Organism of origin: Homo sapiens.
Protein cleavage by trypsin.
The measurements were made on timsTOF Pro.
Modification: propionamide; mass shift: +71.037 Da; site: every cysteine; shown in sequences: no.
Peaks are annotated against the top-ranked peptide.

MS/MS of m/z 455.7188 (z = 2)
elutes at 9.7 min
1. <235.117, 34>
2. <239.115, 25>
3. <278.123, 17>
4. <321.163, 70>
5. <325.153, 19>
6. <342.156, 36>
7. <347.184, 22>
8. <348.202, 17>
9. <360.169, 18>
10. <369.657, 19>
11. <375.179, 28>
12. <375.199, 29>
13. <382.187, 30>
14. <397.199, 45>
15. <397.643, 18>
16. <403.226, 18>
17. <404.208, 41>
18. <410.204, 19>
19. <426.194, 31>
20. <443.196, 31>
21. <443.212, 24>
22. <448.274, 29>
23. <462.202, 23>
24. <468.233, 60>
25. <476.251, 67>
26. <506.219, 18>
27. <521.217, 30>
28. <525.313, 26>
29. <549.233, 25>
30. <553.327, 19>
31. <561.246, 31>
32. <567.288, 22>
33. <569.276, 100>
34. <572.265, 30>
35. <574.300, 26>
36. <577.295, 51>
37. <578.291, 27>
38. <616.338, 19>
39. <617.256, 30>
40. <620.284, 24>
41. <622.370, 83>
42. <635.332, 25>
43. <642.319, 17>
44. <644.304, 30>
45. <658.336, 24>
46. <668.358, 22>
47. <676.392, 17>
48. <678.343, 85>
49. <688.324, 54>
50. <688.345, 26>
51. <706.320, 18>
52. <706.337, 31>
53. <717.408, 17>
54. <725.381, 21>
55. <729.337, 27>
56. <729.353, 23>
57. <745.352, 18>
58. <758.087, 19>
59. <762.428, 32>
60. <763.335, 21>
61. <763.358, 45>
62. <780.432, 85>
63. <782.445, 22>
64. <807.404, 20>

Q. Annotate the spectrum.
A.
m/z 321.163: y2
m/z 342.156: b3
m/z 382.187: y6^2
m/z 443.196: b4
m/z 468.233: y3
m/z 569.276: y4
m/z 572.265: b5-18
m/z 688.324: y5-18
m/z 706.337: y5
m/z 745.352: y6-18
m/z 763.358: y6

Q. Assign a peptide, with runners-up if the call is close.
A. FGHTFCK
How sure: 98%

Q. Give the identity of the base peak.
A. The m/z 569.276 peak is y4, meaning the last 4 residues (TFCK), charge 1+.